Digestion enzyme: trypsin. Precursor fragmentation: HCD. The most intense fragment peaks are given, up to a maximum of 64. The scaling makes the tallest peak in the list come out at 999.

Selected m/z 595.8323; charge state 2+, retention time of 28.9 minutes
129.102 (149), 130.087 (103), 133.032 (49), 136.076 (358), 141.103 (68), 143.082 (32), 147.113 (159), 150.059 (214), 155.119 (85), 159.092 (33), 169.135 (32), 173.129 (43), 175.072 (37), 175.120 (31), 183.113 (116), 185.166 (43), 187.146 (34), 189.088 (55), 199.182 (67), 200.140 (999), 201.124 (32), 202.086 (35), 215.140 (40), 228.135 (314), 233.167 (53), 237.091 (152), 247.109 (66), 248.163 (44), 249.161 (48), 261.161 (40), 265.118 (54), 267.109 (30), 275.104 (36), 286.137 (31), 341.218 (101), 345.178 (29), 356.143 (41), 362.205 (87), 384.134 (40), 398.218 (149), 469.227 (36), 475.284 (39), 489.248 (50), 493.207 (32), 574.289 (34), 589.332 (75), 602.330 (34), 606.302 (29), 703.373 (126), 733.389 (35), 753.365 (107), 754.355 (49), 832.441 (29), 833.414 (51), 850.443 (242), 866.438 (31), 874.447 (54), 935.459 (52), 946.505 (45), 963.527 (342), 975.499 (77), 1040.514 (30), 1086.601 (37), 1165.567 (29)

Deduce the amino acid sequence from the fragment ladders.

Taking the precursor at m/z 595.8323 with its charge of 2+, we get a neutral mass of 1189.650 Da.

Starting from water plus a proton (19.018), the y series reads from the C-terminus:
y1 147.113: +128.095 = K
y2 248.163: +101.050 = T
y3 362.205: +114.042 = N
y4 475.284: +113.079 = L/I
y5 589.332: +114.048 = N
y6 703.373: +114.041 = N
y7 850.443: +147.070 = F
y8 963.527: +113.084 = L/I
The last y ion falls 227.13 short of MH+, which corresponds to a gap that may be A + R, or L/I + N, or Q + V (this step gives no order)

b series from the N-terminal end, starting value H+ (1.007):
b2 228.135: +227.128 = a gap that may be A + R, or L/I + N, or Q + V (this step gives no order)
b3 341.218: +113.083 = L/I
b5 602.330: +261.112 = a gap that may be F + N (this step gives no order)

These singly charged ions give only part of the sequence: {227.128}LFNNLNTK. Each L may be isoleucine.

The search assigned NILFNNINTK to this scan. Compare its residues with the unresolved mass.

NI accounts for the 227.128 gap (calc. 227.127).
Peptide mass: 1189.646 Da (calculated).

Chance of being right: 0.99
Ion assignments:
129.102 y_1-H2O
130.087 y_1-NH3
147.113 y_1
200.140 a_2
228.135 b_2
233.167 int LF-CO
248.163 y_2
261.161 int LF
341.218 b_3
345.178 y_3-NH3
362.205 y_3
475.284 y_4
489.248 int LFNN
589.332 y_5
602.330 b_5
703.373 y_6
832.441 y_7-H2O
833.414 y_7-NH3
850.443 y_7
946.505 y_8-NH3
963.527 y_8